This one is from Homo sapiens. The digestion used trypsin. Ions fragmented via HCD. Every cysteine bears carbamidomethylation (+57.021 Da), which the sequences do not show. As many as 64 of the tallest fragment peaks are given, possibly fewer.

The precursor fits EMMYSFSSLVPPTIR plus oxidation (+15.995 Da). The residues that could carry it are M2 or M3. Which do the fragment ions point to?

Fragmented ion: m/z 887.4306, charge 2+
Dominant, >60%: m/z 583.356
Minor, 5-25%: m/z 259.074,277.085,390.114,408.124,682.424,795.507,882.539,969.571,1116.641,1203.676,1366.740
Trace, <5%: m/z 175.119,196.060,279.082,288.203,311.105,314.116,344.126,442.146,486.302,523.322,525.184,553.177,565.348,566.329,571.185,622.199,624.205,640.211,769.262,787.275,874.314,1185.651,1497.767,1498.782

Agreement with b2 at 277.085 and y13 at 1497.767 is found for M2 but not for M3. Site: M2. Peptide: EM[Oxidation]MYSFSSLVPPTIR.

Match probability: 99%
Ions assigned:
ion	m/z
y1	175.119
y2	288.203
y4	486.302
y5	583.356
y6	682.424
y7	795.507
y8	882.539
y9	969.571
y10	1116.641
y11	1203.676
y12	1366.740
y13	1497.767
b2	277.085
b3	408.124
b4	571.185
y5-H2O	565.348
y5-NH3	566.329
y11-H2O	1185.651
b2-H2O	259.074
b3-CH4SO	344.126
b3-H2O	390.114
b4-H2O	553.177
b5-H2O	640.211
b6-H2O	787.275
b7-H2O	874.314
int M[Oxidation]M	279.082
int M[Oxidation]MY	442.146
y13 isotope	1498.782